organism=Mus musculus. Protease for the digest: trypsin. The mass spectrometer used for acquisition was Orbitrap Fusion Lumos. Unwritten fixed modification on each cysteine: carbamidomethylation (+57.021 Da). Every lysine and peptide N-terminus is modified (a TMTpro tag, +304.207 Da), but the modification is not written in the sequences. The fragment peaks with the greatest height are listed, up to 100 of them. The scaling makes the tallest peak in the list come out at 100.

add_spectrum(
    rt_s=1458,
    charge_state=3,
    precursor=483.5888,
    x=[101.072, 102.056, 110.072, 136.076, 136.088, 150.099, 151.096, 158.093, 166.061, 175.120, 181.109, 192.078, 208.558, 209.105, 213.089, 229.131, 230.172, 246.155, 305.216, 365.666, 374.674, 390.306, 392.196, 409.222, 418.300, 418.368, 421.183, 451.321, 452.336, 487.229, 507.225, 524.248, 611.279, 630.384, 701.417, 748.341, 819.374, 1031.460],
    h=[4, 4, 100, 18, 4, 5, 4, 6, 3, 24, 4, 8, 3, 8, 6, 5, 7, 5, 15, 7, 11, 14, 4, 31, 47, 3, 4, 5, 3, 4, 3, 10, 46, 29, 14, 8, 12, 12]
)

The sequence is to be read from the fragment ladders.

Precursor at m/z 483.5888 and 3+, hence neutral mass 1447.745 Da.

y ladder as read from the C-terminus, with water plus a proton (19.018) as the base:
y1 175.120: +156.102 = R
y2 246.155: +71.035 = A
y3 409.222: +163.067 = Y
y4 524.248: +115.026 = D
y5 611.279: +87.031 = S
y6 748.341: +137.062 = H
y7 819.374: +71.033 = A
y9 1031.460: +212.086 = perhaps D + P (order unknown)
The last y ion falls 417.29 short of MH+, which corresponds to L/I with the terminal +304.21

We read the b series from the N-terminus, starting from a proton (1.007):
b1 418.300: +417.293 = L/I with the terminal +304.21
b3 630.384: +212.084 = perhaps D + P (order unknown)
b4 701.417: +71.033 = A

Sequence with mass gaps: L[gap 212.084]AHSDYAR. Leu and Ile weigh the same, so both are written L.

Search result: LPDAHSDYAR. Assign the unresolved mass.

The gap of 212.084 is PD, calculated 212.080.
Total: 1447.738 Da calculated, 1447.745 Da from the precursor.

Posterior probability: 99%
Fragment ions: 175.120 [y1], 246.155 [y2], 409.222 [y3], 524.248 [y4], 611.279 [y5], 748.341 [y6], 374.674 [y6(2+)], 819.374 [y7], 1031.460 [y9], 418.300 [b1], 630.384 [b3], 701.417 [b4], 158.093 [y1-17], 229.131 [y2-17], 392.196 [y3-17], 507.225 [y4-17], 365.666 [y6-18(2+)], 390.306 [a1], 181.109 [int. AH-28], 209.105 [int. AH], 213.089 [int. PD], 421.183 [int. PDAH], 110.072 [Imm-H], 136.076 [Imm-Y], 305.216 [tag ion]